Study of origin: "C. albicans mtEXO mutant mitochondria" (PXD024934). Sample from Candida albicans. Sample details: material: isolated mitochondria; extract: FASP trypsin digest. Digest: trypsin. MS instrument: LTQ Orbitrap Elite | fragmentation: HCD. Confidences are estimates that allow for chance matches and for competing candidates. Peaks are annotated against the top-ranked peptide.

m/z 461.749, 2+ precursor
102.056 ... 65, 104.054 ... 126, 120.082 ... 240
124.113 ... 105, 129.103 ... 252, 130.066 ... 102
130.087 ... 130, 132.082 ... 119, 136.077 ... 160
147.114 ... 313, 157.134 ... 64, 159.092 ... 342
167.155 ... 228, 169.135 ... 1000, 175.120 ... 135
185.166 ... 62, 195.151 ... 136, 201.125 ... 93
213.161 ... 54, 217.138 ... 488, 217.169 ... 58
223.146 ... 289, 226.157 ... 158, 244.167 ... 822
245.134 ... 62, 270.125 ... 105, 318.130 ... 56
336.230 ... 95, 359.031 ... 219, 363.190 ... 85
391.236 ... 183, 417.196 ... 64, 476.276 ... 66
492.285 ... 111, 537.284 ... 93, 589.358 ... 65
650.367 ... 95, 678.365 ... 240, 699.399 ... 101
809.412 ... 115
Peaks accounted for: 104.054 [imm. M], 120.082 [imm. F], 129.103 [y_1-18], 130.087 [y_1-17], 147.114 [y_1], 159.092 [imm. W], 217.138 [a_2], 226.157 [y_2-18], 244.167 [y_2], 245.134 [b_2], 318.130 [int. MW], 391.236 [y_3], 492.285 [y_4], 678.365 [y_5], 809.412 [y_6]
Interpretation: LMWTFPK (prob. 99%)
Molecular formula: C46H67N9O9S
Monoisotopic mass: 921.4782 Da
Matched intensity: 50%
Bond coverage: 6 of 6
Taxon: Candida albicans